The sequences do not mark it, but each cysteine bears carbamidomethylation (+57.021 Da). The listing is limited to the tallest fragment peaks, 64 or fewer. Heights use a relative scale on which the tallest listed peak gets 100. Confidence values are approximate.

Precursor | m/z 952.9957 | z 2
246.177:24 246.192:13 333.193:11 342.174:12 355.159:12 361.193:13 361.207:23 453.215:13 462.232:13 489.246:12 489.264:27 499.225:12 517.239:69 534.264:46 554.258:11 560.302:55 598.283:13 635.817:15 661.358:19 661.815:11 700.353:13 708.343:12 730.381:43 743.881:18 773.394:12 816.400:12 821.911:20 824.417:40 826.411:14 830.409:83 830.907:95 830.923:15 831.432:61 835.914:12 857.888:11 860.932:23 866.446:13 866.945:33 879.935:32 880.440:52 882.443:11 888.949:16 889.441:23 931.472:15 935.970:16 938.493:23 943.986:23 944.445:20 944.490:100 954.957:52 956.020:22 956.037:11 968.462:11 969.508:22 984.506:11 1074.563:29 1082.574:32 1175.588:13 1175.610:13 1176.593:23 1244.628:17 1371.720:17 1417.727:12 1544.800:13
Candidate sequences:
  KGSFNPVTHIYTAQDVK (very strong, 99%)
Modified residues: none; Theoretical neutral mass: 1903.9792 Da; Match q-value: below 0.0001; Source protein: Beta-hexosaminidase subunit alpha (Hexa, P29416); Location: 224-240; Organism: Mus musculus; Neutral mass: 1903.977 Da; Order taken from the database: G2-N5, P6-V7, H9-I10
Annotation: y2 = 246.177, y3 = 361.207, y4 = 489.264, y5 = 560.302, y6 = 661.358, y7 = 824.417, y9 = 1074.563, y10 = 1175.610, y12 = 1371.720, y16(2+) = 888.949, b5 = 534.264, b7 = 730.381, b8 = 831.432, b11 = 1244.628, b14 = 1544.800, b15(2+) = 830.409, b16(2+) = 879.935, y16-NH3(2+) = 880.440, b5-NH3 = 517.239, b13-NH3(2+) = 700.353, b15-NH3(2+) = 821.911, p-H2O(2+) = 943.986, p-NH3(2+) = 944.490, b15(2+) M+1 = 830.907

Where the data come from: The material is from Mus musculus. Peptides were generated by digestion with trypsin. Mass spectrometer used: timsTOF Pro 2.